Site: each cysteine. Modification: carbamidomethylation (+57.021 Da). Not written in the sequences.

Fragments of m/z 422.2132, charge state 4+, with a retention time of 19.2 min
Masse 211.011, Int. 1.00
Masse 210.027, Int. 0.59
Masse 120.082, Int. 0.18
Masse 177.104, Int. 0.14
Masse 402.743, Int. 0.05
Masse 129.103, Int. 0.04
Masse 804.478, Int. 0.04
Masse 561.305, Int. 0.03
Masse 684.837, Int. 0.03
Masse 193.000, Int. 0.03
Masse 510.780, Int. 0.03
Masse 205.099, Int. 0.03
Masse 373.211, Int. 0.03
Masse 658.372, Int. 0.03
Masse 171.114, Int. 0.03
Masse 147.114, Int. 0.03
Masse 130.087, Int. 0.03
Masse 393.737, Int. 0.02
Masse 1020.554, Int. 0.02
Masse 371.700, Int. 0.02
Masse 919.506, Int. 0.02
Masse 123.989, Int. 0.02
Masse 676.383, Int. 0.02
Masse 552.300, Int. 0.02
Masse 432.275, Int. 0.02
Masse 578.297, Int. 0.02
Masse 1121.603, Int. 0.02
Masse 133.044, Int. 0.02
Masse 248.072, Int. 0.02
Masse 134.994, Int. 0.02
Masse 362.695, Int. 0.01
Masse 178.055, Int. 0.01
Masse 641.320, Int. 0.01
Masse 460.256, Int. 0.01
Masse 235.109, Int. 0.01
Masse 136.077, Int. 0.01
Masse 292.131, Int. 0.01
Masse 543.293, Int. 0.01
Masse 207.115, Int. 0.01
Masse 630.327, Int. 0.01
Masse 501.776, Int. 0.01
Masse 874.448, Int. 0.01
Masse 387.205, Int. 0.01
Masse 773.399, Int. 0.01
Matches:
* IGFSCTTDFRKPEK 99%
Mods: only the fixed ones; Error: -0.4 ppm; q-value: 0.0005; Order taken from the database: I1-G2, F9-K11, P12-E13
Assigned peaks: 147.11 -> y1, 373.21 -> y3, 804.48 -> y6, 402.74 -> y6²⁺, 919.51 -> y7, 460.26 -> y7²⁺, 1020.55 -> y8, 510.78 -> y8²⁺, 1121.60 -> y9, 561.31 -> y9²⁺, 641.32 -> y10²⁺, 684.84 -> y11²⁺, 171.11 -> b2, 129.10 -> y1-H2O, 130.09 -> y1-NH3, 393.74 -> y6-H2O²⁺, 501.78 -> y8-H2O²⁺, 552.30 -> y9-H2O²⁺, 387.21 -> b4-H2O, 292.13 -> int(GFS), 432.28 -> int(FRK), 120.08 -> F immonium, 133.04 -> C(cam) immonium

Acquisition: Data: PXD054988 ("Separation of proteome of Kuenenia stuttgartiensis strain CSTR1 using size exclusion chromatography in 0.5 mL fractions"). Taxon: Candidatus Kuenenia stuttgartensis. Conditions of this sample: run type: fraction series; strain: CSTR1; material: cell extract; extract: size exclusion fraction F17 (0.5 mL); fraction: F17. The proteins underwent trypsin digestion. Acquisition: HCD on Orbitrap Fusion.